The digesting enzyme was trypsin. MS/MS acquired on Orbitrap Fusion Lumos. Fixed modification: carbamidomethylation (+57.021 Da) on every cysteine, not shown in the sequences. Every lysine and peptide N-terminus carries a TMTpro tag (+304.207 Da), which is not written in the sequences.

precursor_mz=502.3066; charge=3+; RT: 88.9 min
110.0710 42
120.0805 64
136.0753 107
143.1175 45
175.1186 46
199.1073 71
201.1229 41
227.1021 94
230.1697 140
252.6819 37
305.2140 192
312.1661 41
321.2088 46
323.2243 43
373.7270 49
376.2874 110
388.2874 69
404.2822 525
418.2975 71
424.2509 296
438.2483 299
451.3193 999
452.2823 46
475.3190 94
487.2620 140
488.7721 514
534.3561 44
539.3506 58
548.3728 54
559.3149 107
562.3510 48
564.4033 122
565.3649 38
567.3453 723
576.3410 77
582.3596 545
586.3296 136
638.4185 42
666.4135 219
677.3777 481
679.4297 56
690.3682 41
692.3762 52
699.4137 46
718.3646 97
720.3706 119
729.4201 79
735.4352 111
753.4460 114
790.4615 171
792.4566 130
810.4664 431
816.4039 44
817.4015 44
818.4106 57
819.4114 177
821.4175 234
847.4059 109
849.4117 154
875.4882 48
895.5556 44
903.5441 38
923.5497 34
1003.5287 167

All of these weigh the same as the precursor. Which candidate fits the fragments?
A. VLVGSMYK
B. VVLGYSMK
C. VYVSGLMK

Choose C, VYVSGLMK. Counting the matched b and y ions gives 2 for A, 4 for B and 8 for C.

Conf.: 0.99
Fragment assignments: y1 at 451.3193 | b2 at 567.3453 | y2 at 582.3596 | b1 at 404.2822 | b5 at 810.4664 | b3 at 666.4135 | whole tag at 305.2140 | b5-H2O at 792.4566 | b4 at 753.4460 | b4-H2O at 735.4352 | a1 at 376.2874 | Imm-Y at 136.0753 | a2 at 539.3506 | a6 at 895.5556 | a3 at 638.4185 | b6 at 923.5497